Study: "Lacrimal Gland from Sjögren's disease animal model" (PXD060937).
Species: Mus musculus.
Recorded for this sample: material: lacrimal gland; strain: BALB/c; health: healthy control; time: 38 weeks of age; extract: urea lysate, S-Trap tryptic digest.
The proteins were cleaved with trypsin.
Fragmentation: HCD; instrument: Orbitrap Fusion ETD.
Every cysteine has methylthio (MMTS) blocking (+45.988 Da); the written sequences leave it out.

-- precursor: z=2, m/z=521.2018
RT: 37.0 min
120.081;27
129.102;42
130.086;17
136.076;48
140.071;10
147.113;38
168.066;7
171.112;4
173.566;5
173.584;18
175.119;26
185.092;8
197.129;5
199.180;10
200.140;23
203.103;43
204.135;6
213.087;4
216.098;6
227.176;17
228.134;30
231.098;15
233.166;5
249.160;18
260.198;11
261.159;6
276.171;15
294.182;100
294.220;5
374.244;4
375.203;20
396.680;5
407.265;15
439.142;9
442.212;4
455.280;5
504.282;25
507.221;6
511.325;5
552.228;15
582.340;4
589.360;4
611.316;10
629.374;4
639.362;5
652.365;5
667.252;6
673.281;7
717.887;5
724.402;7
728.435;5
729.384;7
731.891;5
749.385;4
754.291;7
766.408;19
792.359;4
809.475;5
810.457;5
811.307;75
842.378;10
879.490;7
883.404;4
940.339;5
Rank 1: TEGSDLCDR [high, 99%]
Modified residues: only the fixed ones | Chemical formula: C38H64N12O18S2 | Precursor mass error: -1.2 ppm | Explained intensity: 23% | Bonds covered: 7 of 8 | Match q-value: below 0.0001 | Protein: Dolichyl-diphosphooligosaccharide--protein glycosyltransferase subunit 1 (Rpn1, Q91YQ5) | Organism: Mus musculus
Fragment matches:
175.119	y1
203.103	a2
213.087	b2-H2O
231.098	b2
439.142	y3
552.228	y4
667.252	y5
754.291	y6
811.307	y7
940.339	y8